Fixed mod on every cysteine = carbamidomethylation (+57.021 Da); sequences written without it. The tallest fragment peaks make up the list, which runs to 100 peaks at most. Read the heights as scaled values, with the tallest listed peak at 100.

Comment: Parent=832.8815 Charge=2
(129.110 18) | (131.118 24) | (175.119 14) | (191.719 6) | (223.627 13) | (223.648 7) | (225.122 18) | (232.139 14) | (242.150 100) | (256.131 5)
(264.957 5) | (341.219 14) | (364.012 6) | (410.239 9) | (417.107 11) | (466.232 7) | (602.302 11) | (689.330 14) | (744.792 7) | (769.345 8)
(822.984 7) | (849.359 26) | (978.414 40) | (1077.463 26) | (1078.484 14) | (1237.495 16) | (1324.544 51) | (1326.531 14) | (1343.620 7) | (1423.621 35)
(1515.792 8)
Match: IQVSCVECSNQQGR (99%)
Monoisotopic mass: 1663.7406 Da
Share of listed intensity explained: 70%
Bond coverage: 10 of 13
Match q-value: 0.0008
Source protein: DmX-like protein 2 (DMXL2, Q8TDJ6)
Specificity: one end was not made by the enzyme
Order not fixed by the main ion series: I1-Q2, N10-Q12
Peaks accounted for: 175.119 [y1], 232.139 [y2], 602.302 [y5], 689.330 [y6], 849.359 [y7], 978.414 [y8], 1077.463 [y9], 1237.495 [y10], 1324.544 [y11], 1423.621 [y12], 242.150 [b2], 341.219 [b3], 225.122 [b2-NH3], 410.239 [b4-H2O]

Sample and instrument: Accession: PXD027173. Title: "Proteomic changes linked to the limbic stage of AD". Sample source (organism): Homo sapiens. The sample: material: brain tissue, entorhinal cortex; clinical group: Alzheimer's disease (Braak stage III-IV); extract: NAS-d3 chemical acetylation, unenriched peptides (global proteome and acetylome). Digest: trypsin. Data were collected with HCD fragmentation on Q Exactive HF.